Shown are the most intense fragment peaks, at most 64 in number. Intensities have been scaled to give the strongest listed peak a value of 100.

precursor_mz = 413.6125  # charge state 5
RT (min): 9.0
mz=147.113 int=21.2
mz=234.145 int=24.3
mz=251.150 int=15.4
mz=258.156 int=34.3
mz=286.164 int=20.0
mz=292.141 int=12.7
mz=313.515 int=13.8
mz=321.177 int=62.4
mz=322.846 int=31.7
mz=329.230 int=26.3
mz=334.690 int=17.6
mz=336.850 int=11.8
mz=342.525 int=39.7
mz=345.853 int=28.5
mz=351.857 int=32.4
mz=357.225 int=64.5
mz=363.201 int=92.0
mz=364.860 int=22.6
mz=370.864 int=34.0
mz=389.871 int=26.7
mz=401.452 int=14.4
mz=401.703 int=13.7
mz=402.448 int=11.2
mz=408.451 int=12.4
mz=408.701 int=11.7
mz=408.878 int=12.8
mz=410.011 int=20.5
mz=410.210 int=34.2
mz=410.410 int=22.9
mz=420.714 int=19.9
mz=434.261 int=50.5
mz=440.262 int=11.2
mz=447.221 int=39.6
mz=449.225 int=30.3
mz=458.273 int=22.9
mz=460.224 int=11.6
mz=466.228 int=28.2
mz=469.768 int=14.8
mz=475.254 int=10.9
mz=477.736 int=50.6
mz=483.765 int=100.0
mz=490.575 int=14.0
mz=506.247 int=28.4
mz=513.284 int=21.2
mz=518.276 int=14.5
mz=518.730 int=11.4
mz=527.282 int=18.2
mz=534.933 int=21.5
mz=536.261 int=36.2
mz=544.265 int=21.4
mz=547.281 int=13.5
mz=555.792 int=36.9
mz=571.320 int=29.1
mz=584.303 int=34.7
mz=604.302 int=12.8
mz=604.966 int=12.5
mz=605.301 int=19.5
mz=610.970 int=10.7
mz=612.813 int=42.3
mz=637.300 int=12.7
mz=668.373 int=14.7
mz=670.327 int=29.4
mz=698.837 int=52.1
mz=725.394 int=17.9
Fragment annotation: 147.113 (y1); 234.145 (y2); 321.177 (y3); 434.261 (y4); 571.320 (y5); 286.164 (y5++); 668.373 (y6); 334.690 (y6++); 725.394 (y7); 363.201 (y7++); 420.714 (y8++); 449.225 (y9++); 477.736 (y10++); 506.247 (y11++); 490.575 (y15+++); 536.261 (y16+++); 258.156 (b2); 357.225 (b3); 458.273 (b4); 251.150 (b6+++); 483.765 (b8++); 322.846 (b8+++); 527.282 (b9++); 351.857 (b9+++); 555.792 (b10++); 370.864 (b10+++); 584.303 (b11++); 389.871 (b11+++); 612.813 (b12++); 408.878 (b12+++); 670.327 (b13++); 447.221 (b13+++); 698.837 (b14++); 466.228 (b14+++); 544.265 (b16+++); 610.970 (b18+++); 440.262 (b4-H2O); 475.254 (b8-NH3++); 518.276 (b9-H2O++); 547.281 (b10-NH3++); 604.302 (b12-NH3++); 329.230 (a3); 410.011 (precursor-H2O^5); 410.210 (precursor-NH3^5); 292.141 (int GPH); 410.410 (precursor-NH3^5 isotope)
Rank 1: RTVTHRTNSGGGDGPHISSK
Posterior probability: 99%
Runners-up: nothing close
Calculated mass: 2063.0257 Da; Precursor error: +0.2 ppm; Explained intensity: 82%; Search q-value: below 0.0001; Source protein: RNA-binding protein 33 (RBM33, Q96EV2); Residues: 965-984; Species: Homo sapiens; Precursor neutral mass: 2063.026 Da; Residues whose order the peaks leave open: R1-T2, T7-N8

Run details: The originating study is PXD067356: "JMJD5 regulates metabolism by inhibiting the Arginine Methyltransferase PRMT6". Organisms in this study: Homo sapiens and Mus musculus. Enzyme used for proteolysis: trypsin. How were the spectra acquired? On Orbitrap Fusion Lumos, using HCD.